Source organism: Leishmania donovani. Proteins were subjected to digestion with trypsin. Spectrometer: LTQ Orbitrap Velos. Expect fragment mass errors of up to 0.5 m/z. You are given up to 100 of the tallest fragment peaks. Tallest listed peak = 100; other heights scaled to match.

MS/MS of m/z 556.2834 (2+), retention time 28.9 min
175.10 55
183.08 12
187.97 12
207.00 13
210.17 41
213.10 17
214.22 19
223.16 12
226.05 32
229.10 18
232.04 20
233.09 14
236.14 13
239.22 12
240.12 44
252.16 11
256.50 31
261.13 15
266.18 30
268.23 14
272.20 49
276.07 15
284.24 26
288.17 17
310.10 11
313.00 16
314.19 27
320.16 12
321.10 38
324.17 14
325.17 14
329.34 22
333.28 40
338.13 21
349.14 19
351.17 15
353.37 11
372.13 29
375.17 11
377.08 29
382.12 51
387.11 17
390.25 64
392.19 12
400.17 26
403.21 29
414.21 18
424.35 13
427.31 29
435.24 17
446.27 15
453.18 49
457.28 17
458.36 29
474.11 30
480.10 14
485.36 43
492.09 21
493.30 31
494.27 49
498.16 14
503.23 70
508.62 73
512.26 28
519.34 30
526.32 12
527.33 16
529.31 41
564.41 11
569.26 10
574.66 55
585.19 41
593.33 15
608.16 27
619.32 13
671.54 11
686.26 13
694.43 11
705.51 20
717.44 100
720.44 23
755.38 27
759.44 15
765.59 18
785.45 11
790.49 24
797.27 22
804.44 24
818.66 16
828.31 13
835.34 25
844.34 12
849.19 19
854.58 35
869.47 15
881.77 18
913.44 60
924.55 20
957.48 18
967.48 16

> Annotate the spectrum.
m/z 175.10: y1
m/z 232.04: y2
m/z 240.12: b2-18
m/z 333.28: y3
m/z 390.25: y4
m/z 493.30: b4-17
m/z 503.23: y5
m/z 717.44: y7
m/z 854.58: y8

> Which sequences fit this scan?
QEHDVLGTGR
How sure: 0.99